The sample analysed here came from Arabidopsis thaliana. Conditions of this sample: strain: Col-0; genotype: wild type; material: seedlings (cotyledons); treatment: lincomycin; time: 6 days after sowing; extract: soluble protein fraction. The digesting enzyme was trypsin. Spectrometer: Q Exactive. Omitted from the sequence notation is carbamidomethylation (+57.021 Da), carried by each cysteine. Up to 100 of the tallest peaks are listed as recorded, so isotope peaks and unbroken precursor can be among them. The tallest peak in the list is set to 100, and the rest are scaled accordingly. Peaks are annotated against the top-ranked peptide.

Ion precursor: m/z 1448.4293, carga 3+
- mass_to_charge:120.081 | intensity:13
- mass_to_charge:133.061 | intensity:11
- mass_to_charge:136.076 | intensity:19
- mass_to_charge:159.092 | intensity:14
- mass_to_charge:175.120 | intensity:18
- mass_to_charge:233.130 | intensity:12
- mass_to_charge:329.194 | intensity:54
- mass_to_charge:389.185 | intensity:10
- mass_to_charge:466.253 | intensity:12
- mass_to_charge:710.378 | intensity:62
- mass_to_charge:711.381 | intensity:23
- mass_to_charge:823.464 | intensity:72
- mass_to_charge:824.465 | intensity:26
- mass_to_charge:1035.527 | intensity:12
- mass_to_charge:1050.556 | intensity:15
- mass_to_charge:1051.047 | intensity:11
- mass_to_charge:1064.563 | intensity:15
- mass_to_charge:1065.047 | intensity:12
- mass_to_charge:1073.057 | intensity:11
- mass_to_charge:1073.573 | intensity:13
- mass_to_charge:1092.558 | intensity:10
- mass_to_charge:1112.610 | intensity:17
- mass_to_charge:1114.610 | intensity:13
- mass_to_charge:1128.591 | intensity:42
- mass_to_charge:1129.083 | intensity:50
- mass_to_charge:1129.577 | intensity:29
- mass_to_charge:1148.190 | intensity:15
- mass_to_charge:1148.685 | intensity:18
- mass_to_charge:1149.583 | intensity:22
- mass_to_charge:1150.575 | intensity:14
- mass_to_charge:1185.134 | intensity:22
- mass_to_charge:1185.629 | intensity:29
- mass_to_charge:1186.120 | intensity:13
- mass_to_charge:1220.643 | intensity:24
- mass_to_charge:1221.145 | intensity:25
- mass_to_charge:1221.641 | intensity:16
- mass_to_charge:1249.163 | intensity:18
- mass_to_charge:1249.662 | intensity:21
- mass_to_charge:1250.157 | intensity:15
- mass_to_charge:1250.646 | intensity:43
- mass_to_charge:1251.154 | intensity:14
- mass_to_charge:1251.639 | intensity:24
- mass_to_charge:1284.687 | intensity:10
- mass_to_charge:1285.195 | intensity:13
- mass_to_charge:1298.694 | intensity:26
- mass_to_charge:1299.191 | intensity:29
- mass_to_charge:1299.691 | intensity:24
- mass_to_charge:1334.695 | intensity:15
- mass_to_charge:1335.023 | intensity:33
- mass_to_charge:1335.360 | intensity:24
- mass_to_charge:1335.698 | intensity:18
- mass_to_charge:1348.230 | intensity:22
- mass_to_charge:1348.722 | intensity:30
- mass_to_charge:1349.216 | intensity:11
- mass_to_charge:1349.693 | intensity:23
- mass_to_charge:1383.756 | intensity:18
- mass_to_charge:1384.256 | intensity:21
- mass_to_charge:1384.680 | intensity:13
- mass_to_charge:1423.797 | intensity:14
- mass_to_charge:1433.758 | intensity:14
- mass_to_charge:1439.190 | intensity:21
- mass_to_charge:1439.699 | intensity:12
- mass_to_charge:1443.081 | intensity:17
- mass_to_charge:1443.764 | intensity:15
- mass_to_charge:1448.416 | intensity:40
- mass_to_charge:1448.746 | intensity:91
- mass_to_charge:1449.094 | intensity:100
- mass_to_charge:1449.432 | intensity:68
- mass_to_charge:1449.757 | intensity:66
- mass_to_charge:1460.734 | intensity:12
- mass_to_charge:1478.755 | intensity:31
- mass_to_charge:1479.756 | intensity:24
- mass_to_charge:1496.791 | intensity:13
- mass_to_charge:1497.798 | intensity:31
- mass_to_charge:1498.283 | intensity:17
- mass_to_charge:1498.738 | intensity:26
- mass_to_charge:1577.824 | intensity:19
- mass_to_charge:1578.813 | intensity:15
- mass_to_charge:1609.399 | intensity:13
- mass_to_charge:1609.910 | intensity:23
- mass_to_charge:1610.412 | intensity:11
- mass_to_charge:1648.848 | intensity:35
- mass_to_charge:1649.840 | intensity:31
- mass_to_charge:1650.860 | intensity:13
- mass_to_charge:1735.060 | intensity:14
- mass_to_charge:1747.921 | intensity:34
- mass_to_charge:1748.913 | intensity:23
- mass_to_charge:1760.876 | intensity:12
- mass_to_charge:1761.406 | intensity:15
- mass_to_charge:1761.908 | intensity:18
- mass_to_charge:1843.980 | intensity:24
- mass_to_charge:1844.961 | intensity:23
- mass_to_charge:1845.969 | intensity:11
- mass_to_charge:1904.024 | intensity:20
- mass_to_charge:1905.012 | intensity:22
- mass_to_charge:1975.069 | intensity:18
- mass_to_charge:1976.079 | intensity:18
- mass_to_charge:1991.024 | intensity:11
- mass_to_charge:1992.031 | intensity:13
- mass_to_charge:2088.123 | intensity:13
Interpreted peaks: 120.081 = immonium F, 175.120 = y1+, 329.194 = y3+, 466.253 = y4+, 710.378 = y6+, 711.381 = y6+ M+1, 823.464 = y7+, 824.465 = y7+ M+1, 1035.527 = y9+, 1064.563 = b18++, 1092.558 = y10+, 1112.610 = b9+, 1128.591 = b19++, 1129.083 = b19++ M+1, 1129.577 = b19++ M+2, 1149.583 = y11+, 1185.134 = b20++, 1185.629 = b20++ M+1, 1220.643 = b21++, 1221.145 = b21++ M+1, 1221.641 = b21++ M+2, 1249.163 = b22++, 1249.662 = b22++ M+1, 1250.157 = b22++ M+2, 1250.646 = y12+, 1251.639 = y12+ M+1, 1298.694 = b23++, 1299.191 = b23++ M+1, 1299.691 = b23++ M+2, 1334.695 = y26-H2O++, 1348.230 = b24++, 1348.722 = b24++ M+1, 1349.216 = b24++ M+2, 1349.693 = y13+, 1383.756 = b25++, 1384.256 = b25++ M+1, 1423.797 = b12+, 1460.734 = y28++, 1478.755 = y14+, 1479.756 = y14+ M+1, 1497.798 = b27++, 1577.824 = y15+, 1648.848 = y16+, 1649.840 = y16+ M+1, 1747.921 = y17+, 1748.913 = y17+ M+1, 1760.876 = b33++, 1843.980 = b16+, 1904.024 = y19+, 1905.012 = y19+ M+1, 1975.069 = y20+, 1976.079 = y20+ M+1, 1991.024 = b17+, 1992.031 = b17+ M+1, 2088.123 = y21+
Peptide call: LLDPIREQFPTISFADFHQLAGVVAVEVTGGPDIPFHPGR
Reliability: 99%
Mods: none; Molecular formula: C201H304N52O56; Theoretical neutral mass: 4342.2539 Da; Precursor error: +2.8 ppm; Backbone bonds with an ion: 23 of 39; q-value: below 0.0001; Precursor neutral mass: 4342.266 Da; Order not shown by the fragments: L1-F9, P10-I12, S13-D16, P32-D33, P35-F36, P38-G39